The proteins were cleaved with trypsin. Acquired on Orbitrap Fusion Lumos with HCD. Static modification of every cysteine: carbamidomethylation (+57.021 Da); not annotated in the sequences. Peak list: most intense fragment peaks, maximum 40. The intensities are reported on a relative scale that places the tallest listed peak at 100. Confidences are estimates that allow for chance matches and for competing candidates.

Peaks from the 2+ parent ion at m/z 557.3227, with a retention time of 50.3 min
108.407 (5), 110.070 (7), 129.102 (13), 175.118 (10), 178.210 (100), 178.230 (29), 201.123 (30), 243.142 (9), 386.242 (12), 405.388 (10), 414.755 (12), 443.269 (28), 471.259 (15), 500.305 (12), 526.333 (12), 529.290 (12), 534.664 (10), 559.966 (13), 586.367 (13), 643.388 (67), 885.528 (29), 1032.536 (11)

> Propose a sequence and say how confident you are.
DIK[+114.0429]GANILR
Probability: 99%

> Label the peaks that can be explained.
175.118  y1
201.123  a2
443.269  y7++
471.259  b3
586.367  y5
643.388  y6
885.528  y7

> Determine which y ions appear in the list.
y1, y5, y6 and y7.

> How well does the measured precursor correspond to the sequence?
The calculated m/z is 557.3224, so the error is +0.6 ppm.

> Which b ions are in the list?
b3.

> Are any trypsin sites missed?
None were missed.